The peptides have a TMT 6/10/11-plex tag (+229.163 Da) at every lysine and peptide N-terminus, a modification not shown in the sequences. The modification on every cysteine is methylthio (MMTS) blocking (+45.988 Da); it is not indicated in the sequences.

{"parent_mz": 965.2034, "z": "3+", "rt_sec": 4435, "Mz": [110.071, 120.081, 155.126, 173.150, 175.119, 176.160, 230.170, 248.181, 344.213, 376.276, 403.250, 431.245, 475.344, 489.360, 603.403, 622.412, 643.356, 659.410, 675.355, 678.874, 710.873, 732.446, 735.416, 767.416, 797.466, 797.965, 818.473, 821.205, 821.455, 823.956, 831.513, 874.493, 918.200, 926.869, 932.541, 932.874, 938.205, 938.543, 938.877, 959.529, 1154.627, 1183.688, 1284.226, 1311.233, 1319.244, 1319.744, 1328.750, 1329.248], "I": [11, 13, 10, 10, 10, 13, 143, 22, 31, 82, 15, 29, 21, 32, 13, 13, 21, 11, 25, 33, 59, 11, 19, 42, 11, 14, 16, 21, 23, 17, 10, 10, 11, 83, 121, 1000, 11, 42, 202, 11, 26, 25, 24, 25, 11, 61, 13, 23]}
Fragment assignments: 376.276 = y1 +K | 489.360 = y2 +L | 603.403 = y3 +N | 732.446 = y4 +E | 831.513 = y5 +V | 659.410 = y7^2 +EK | 797.466 = y9^2 +FE | 344.213 = b1 +N | 431.245 = b2 +S | 403.250 = a2 | 932.541 = prec-H3PO4^3 | 959.529 = prec-NH3^3 | 120.081 = imm(F) | 230.170 = intact tag | 797.965 = y9^2 M+1
Best match: NSPTFKS[+79.9663]FEEKVENLK, 55% / NSPT[+79.9663]FKSFEEKVENLK, 35% / NS[+79.9663]PTFKSFEEKVENLK, 5%
Positional isomers that this scan does not fully resolve.
Protein: Tumor protein D52 (Tpd52, Q62393); Residues: 169-184; Taxon: Mus musculus

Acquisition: Material from Mus musculus was analysed. Sample details: strain: C57BL/6J; material: quadriceps muscle; extract: TiO2 phosphopeptide enrichment (acetyl-lysine flow-through); sex: male; mixed groups: young, aged, aged + Corylin, pooled reference. enzyme=trypsin. Spectra from Orbitrap Fusion Lumos.